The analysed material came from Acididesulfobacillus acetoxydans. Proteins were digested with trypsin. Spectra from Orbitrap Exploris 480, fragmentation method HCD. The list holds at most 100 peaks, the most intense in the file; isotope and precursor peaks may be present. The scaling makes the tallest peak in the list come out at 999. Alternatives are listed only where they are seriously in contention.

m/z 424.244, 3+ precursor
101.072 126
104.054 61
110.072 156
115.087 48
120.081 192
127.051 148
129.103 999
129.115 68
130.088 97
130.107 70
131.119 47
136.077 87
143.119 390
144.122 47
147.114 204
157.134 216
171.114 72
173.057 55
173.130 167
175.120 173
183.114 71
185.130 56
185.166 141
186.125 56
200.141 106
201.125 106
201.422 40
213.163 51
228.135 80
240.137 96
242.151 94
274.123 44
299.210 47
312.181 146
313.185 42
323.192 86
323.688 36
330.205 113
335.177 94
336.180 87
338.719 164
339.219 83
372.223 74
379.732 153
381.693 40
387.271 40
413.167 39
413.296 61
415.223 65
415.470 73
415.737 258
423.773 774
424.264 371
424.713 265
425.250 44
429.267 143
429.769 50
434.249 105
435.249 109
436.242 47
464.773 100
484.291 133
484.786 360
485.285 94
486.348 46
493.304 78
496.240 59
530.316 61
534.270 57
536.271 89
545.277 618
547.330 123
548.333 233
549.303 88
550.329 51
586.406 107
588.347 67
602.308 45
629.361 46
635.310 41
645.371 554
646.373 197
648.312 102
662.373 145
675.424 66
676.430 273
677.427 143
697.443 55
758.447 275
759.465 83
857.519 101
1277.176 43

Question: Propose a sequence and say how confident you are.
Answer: {"GDLQVIGGVREK": 0.99}

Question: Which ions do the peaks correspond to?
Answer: 147.114 y1, 588.347 y5, 645.371 y6, 323.192 y6^2, 379.732 y7^2, 857.519 y8, 429.267 y8^2, 173.057 b2, 129.103 y1-18, 130.088 y1-17, 484.291 y9-18^2, 484.786 y9-17^2, 496.240 b5-17, 228.135 int. IGG, 101.072 imm. Q, 129.115 imm. R, 130.107 y1-18 isotope, 429.769 y8^2 isotope, 485.285 y9-17^2 isotope, 646.373 y6 isotope
Likely also present: GLKLVGMK, 2+, precursor 423.27. Ions: 171.114 b2, 299.210 b3, 335.177 y3, 434.249 y4, 547.330 y5, 675.424 y6